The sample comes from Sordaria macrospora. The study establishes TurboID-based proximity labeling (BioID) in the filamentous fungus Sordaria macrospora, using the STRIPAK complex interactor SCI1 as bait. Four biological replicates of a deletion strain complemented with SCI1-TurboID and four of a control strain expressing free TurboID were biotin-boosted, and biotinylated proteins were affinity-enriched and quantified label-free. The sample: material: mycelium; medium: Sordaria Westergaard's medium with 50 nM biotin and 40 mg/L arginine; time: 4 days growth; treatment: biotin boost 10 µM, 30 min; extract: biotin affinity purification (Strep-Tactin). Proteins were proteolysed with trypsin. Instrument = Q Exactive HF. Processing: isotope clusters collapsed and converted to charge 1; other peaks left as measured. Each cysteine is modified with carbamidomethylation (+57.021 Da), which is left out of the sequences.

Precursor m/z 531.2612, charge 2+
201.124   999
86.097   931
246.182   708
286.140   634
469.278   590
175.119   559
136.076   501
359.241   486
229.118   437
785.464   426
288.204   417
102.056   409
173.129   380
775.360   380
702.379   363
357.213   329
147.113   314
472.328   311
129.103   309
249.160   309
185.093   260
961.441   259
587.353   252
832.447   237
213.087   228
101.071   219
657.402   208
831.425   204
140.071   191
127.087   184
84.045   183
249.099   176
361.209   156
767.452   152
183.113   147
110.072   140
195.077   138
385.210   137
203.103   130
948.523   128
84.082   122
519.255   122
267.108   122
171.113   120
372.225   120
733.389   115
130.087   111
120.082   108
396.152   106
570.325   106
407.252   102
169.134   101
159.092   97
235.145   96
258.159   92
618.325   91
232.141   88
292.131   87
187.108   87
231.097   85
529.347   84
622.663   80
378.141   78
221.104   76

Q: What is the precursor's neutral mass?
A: 1060.508 Da, obtained as 2 × (m/z − 1.00728).

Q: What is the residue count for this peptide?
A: Residues: 9.

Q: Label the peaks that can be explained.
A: 84.045: imm. E-H2O; 86.097: imm. L/I; 102.056: a1; 175.119: y1; 203.103: a2; 213.087: b2-H2O; 231.097: b2; 288.204: y2; 359.241: y3; 472.328: y4; 570.325: y5-NH3; 587.353: y5; 702.379: y6; 831.425: y7

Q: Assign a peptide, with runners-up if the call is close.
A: ETEDDLALR - 99%

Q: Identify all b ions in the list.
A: b2.

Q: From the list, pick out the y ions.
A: y1, y2, y3, y4, y5, y6 and y7.

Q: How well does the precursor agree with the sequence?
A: The calculated m/z is 531.2591, so the error is +3.9 ppm.